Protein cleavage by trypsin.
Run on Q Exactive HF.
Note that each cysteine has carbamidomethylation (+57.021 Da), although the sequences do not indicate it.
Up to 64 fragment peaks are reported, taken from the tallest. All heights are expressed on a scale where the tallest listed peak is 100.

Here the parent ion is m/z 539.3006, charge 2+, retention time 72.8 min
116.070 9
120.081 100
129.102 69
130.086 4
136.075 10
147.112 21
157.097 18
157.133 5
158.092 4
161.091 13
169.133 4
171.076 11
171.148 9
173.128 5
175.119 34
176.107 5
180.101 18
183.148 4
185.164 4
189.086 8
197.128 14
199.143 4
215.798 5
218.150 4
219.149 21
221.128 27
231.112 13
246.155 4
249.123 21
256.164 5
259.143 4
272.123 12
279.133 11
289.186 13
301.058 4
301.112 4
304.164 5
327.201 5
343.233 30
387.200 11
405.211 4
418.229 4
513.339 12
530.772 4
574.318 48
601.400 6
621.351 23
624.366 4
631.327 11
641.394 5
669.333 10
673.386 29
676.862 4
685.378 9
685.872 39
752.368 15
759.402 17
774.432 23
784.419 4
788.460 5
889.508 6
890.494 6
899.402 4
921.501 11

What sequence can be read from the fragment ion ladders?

The neutral mass is 1076.587 Da for the 2+ precursor at m/z 539.3006.

y series, C-terminal residue first, counted from water plus a proton (19.018):
y1 147.112: +128.094 = K
y2 218.150: +71.038 = A
y3 289.186: +71.036 = A
y4 418.229: +129.043 = E
y? 574.318: +156.089 = tentatively R, or G + V, order unknown
y? 673.386: +99.068 = V
y? 774.432: +101.046 = T
y? 921.501: +147.069 = F
Last y ion to whole peptide (MH+): 156.09 = tentatively R, or G + V, order unknown

b series, read from the N-terminus, beginning at a proton (1.007):
b? 157.097: +156.090 = tentatively R, or G + V, order unknown
b? 304.164: +147.067 = F
b? 405.211: +101.047 = T

What the steps support is [gap 156.090]FTV[gap 156.089]EAAK; they leave the rest open.

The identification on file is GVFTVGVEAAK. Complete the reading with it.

The gap of 156.090 is GV, calculated 156.090.
The gap of 156.089 is GV, calculated 156.090.
The peptide's calculated mass is 1076.587 Da.

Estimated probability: 0.99
Interpreted peaks:
ion	m/z
imm(F)	120.081
a2	129.102
y1-NH3	130.086
y1	147.112
b2	157.097
y2	218.150
int FT-CO	221.128
int FT-H2O	231.112
int FT	249.123
int VGV	256.164
int EAA	272.123
y3	289.186
b3	304.164
b4-H2O	387.200
b4	405.211
y4	418.229
y6	574.318
y7	673.386
y8	774.432
y9	921.501